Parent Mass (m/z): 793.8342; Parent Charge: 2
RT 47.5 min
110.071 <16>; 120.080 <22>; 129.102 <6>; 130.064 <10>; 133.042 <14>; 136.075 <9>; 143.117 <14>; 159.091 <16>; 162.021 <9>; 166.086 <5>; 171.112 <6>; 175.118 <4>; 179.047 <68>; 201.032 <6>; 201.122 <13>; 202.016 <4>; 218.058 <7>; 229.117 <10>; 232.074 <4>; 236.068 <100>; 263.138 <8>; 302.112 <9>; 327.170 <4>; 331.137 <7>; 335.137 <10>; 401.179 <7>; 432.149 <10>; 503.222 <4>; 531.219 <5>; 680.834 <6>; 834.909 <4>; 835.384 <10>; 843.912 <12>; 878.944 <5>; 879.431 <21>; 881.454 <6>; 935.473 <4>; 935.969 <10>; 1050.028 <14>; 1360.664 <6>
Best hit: IGSSVEFDWC[+57.0215]AVGC[+57.0215]
Estimated confidence: probable
Modifications: carbamidomethylation on C10 and carbamidomethylation on C14
Theoretical neutral mass: 1585.6541 Da
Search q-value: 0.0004
Protein: Multifunctional protein CAD (CAD, P27708)
Protein positions: 945-958
Observed mass: 1585.654 Da
Specificity: one end was not made by the enzyme
Peak identities:
mz,ion
120.080,Imm-F
133.042,Imm-C(cam)
143.117,a2
159.091,Imm-W
171.112,b2
179.047,y1
201.122,internal-VE-CO
218.058,y2-H2O
229.117,internal-VE
232.074,internal-C[+57.0215]A
236.068,y2
302.112,internal-DW
335.137,y3
835.384,b8

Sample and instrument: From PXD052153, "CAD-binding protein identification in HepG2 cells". The sample derives from Homo sapiens. The sample: strain: HepG2; material: cell lysate; genotype: stable expression of FLAG-tagged CAD; treatment: pull-down with bait FLAG-CAD; extract: anti-FLAG M2 affinity purification, on-bead tryptic digest. Protease used: trypsin. Spectra were acquired by HCD fragmentation; the instrument was Q Exactive.